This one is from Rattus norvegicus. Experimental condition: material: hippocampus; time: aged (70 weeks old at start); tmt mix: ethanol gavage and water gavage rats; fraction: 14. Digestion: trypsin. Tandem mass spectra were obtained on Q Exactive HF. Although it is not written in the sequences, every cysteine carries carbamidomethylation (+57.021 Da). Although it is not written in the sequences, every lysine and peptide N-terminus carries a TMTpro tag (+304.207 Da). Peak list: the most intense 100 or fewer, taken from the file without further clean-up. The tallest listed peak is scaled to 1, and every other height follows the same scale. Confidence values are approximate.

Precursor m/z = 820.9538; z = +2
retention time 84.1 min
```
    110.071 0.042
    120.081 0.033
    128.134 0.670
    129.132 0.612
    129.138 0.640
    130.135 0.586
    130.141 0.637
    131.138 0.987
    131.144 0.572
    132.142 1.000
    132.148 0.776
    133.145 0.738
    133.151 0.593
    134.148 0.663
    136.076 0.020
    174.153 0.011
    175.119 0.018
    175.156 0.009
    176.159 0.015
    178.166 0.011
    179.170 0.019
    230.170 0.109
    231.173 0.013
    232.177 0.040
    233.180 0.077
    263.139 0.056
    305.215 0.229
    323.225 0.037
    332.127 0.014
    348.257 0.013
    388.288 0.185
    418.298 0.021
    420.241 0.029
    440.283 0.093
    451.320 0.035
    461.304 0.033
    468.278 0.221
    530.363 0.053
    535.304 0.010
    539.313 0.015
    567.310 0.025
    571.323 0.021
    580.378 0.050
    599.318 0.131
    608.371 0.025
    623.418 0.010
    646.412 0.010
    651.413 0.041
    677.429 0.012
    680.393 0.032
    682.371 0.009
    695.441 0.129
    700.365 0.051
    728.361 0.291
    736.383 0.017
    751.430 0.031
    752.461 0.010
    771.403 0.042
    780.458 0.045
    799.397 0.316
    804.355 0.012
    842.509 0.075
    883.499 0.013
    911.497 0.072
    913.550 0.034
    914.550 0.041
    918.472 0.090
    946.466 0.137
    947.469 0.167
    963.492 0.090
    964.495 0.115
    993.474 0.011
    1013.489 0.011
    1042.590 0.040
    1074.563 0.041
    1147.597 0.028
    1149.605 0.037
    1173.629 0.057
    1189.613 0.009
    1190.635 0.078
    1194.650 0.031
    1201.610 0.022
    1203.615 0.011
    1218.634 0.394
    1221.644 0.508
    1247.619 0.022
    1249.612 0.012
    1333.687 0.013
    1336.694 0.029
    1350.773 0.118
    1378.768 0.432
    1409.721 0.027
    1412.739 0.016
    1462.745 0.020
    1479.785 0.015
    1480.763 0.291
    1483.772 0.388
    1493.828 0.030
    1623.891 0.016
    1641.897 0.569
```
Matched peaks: y2 +PF = 263.139, y3 +K = 695.441, y4 +F = 842.509, y5 +A = 913.550, y6 +E = 1042.590, y7 +M = 1173.629, b1 +Y = 468.278, b2 +M = 599.318, b3 +E = 728.361, b4 +A = 799.397, b5 +F = 946.466, b6 +K = 1378.768, y3-18 = 677.429, a1 = 440.283, a2 = 571.323, a3 = 700.365, a4 = 771.403, a5 = 918.472, a6 = 1350.773, MEA internal = 332.127, AFK internal = 651.413, EAFK internal = 780.458, imm(F) = 120.081, imm(Y) = 136.076, cleaved tag = 305.215, reporter ion = 128.134, reporter ion = 129.132, reporter ion = 129.138, reporter ion = 130.135, reporter ion = 130.141, reporter ion = 131.138, reporter ion = 131.144, reporter ion = 132.142, reporter ion = 132.148, reporter ion = 133.145, reporter ion = 133.151, reporter ion = 134.148
Peptide matches:
- YMEAFKPF	0.99
Calculated monoisotopic mass: 1639.8929 Da
Intensity explained: 73%
Bonds covered: 6 of 7
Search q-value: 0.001
Observed mass: 1639.893 Da
Specificity: one end was not made by the enzyme
Order taken from the database: P7-F8